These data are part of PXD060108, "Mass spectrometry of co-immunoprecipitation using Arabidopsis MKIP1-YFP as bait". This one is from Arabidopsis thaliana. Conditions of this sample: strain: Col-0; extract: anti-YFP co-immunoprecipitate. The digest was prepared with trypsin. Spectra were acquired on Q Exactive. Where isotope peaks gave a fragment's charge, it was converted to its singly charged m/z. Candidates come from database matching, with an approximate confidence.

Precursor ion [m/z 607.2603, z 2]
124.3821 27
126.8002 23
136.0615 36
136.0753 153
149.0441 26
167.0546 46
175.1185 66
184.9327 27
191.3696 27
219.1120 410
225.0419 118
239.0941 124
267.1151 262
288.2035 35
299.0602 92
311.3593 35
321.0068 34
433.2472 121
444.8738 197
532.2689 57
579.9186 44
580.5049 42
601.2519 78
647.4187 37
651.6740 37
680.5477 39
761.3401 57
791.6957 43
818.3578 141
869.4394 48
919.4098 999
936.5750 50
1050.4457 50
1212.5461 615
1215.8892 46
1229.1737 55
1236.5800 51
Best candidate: YMTGNDDEIR (high)
Modifications: none; Formula: C49H76N14O20S; Monoisotopic mass: 1212.5081 Da; Precursor error: -1.7 ppm; Intensity explained: 42%; Cleavages seen: 7 of 9; Precursor neutral mass: 1212.506 Da
Labelled peaks:
124.3821 27 n/a
126.8002 23 n/a
136.0615 36 n/a
136.0753 153 imm. Y
149.0441 26 n/a
167.0546 46 n/a
175.1185 66 y1
184.9327 27 n/a
191.3696 27 n/a
219.1120 410 n/a
225.0419 118 n/a
239.0941 124 n/a
267.1151 262 a2
288.2035 35 y2
299.0602 92 n/a
311.3593 35 n/a
321.0068 34 n/a
433.2472 121 n/a
444.8738 197 n/a
532.2689 57 y4
579.9186 44 n/a
580.5049 42 n/a
601.2519 78 n/a
647.4187 37 n/a
651.6740 37 n/a
680.5477 39 n/a
761.3401 57 y6
791.6957 43 n/a
818.3578 141 y7
869.4394 48 n/a
919.4098 999 y8
936.5750 50 n/a
1050.4457 50 y9
1212.5461 615 n/a
1215.8892 46 n/a
1229.1737 55 n/a
1236.5800 51 n/a